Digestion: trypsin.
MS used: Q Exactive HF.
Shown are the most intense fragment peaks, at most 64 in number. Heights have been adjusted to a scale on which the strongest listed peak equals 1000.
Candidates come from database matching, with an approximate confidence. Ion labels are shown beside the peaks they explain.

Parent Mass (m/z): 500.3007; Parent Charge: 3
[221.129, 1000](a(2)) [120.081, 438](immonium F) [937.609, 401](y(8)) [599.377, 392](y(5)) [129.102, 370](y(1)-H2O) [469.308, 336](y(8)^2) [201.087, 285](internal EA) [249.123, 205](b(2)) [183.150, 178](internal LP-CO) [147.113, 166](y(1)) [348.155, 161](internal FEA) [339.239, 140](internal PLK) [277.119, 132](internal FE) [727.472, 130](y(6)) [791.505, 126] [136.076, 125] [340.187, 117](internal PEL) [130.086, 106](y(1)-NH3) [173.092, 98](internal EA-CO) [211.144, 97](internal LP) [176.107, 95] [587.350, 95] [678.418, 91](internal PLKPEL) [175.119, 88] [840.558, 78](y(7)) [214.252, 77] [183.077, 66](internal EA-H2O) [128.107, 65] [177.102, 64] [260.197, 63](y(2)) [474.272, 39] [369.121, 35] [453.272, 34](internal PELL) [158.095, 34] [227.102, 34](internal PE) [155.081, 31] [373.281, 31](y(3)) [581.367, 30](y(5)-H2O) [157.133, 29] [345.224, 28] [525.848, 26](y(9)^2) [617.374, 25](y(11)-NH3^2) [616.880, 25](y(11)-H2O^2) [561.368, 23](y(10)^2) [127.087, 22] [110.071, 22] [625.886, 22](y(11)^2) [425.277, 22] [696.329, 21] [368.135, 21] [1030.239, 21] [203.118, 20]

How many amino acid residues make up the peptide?
It contains 13 residues.

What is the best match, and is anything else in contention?
TFEALPLKPELLK
Confidence: very high, 99%
Also possible: none